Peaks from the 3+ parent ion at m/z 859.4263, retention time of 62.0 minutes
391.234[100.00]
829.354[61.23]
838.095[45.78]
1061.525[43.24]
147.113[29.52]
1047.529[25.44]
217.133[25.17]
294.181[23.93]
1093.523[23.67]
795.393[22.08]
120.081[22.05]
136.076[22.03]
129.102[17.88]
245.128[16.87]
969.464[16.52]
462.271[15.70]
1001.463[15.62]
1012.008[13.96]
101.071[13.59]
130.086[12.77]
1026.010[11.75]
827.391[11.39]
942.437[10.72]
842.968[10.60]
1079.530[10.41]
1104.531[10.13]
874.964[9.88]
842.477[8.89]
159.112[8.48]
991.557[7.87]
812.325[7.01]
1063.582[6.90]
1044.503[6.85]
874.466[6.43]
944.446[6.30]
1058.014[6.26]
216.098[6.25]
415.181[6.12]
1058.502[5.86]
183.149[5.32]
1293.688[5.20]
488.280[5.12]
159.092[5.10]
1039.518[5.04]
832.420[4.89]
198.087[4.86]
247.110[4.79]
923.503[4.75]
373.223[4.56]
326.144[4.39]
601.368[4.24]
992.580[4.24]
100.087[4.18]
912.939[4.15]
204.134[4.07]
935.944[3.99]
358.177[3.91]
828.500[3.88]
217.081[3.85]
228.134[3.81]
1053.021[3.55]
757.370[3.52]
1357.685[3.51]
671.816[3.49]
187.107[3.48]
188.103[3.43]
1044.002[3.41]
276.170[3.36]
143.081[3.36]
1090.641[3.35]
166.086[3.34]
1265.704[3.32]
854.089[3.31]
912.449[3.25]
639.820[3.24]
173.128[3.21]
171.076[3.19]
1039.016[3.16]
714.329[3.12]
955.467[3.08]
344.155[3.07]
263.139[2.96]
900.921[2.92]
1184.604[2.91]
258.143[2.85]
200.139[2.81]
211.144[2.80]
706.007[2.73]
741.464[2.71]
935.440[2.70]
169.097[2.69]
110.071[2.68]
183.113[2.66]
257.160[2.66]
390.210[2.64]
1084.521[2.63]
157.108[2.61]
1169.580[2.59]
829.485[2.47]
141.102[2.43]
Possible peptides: {"RGGGGGGSQDLPM[Oxidation]RPVDFSNLAPFK": "99%"}
Modified residues: oxidation on M13
Cleavages seen: 13 of 24
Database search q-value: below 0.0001
Protein match: ATP-dependent RNA helicase p62 (Rm62, P19109)
Species: Drosophila melanogaster
Order taken from the database: R1-G7, S8-Q9, P12-R14, P15-D17
Assigned peaks: 147.113 y(1) +K, 294.181 y(2) +F, 391.234 y(3) +P, 462.271 y(4) +A, 923.503 y(8), 874.466 y(15)++, 1039.518 y(18)++ +SQD, 714.329 b(9), 829.354 b(10) +D, 415.181 b(10)++, 942.437 b(11) +L, 671.816 b(14)++ +PM[Oxidation]R, 827.391 b(17)++ +PVD, 900.921 b(18)++ +F, 944.446 b(19)++ +S, 1001.463 b(20)++ +N, 1058.014 b(21)++ +L, 1093.523 b(22)++ +A, 129.102 y(1)-H2O, 130.086 y(1)-NH3, 276.170 y(2)-H2O, 373.223 y(3)-H2O, 812.325 b(10)-NH3, 935.440 b(19)-H2O++, 1084.521 b(22)-H2O++, 838.095 precursor-CH4SO+++, 141.102 internal-AP-CO, 169.097 internal-AP, 183.149 internal-LP-CO, 188.103 internal-SQ-CO, 198.087 internal-SQ-H2O, 200.139 internal-NL-CO, 211.144 internal-LP, 216.098 internal-SQ, 217.133 internal-PF-CO, 228.134 internal-NL, 245.128 internal-PF, 358.177 internal-LPM[Oxidation], 101.071 Q immonium, 120.081 F immonium, 874.964 y(15)++ M+1, 935.944 b(19)-H2O++ M+1

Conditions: The sample under study is from Drosophila melanogaster. Digestion was done with trypsin. Fragment spectra were generated by HCD and measured on Q Exactive.